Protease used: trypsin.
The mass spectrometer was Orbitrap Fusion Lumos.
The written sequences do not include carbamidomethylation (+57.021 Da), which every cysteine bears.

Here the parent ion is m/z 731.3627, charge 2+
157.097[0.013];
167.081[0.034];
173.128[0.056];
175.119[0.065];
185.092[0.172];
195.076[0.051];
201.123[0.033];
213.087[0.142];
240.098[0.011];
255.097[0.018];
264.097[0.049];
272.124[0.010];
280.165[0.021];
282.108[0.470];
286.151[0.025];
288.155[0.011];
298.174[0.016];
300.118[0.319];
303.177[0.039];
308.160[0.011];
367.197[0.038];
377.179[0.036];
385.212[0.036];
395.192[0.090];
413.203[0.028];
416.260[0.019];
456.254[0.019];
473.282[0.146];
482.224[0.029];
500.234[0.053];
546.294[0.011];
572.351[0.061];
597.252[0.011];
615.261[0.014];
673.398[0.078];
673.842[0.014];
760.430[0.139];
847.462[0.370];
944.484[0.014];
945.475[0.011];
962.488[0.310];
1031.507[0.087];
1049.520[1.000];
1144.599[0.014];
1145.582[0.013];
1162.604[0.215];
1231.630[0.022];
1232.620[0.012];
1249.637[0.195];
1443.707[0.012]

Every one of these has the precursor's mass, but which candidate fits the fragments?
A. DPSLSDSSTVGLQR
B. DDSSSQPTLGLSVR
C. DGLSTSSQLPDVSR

A
Count the b and y ions that match: 18 for A, 2 for B and 2 for C.

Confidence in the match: near certain, 99%
Annotated peaks: int VG 157.10; int SL-CO 173.13; y1 175.12; a2 185.09; b2-H2O 195.08; int SL 201.12; b2 213.09; a3 272.12; int PSL-H2O 280.17; b3-H2O 282.11; y2-NH3 286.15; int SLS 288.16; int PSL 298.17; b3 300.12; y2 303.18; b4-H2O 395.19; b4 413.20; y3 416.26; y4-NH3 456.25; y4 473.28; b5-H2O 482.22; b5 500.23; y5 572.35; b6-H2O 597.25; b6 615.26; y6 673.40; y13^2 673.84; y7 760.43; y8 847.46; y9-H2O 944.48; y9 962.49; y10-H2O 1031.51; y10 1049.52; y11-H2O 1144.60; y11-NH3 1145.58; y11 1162.60; y12-H2O 1231.63; y12-NH3 1232.62; y12 1249.64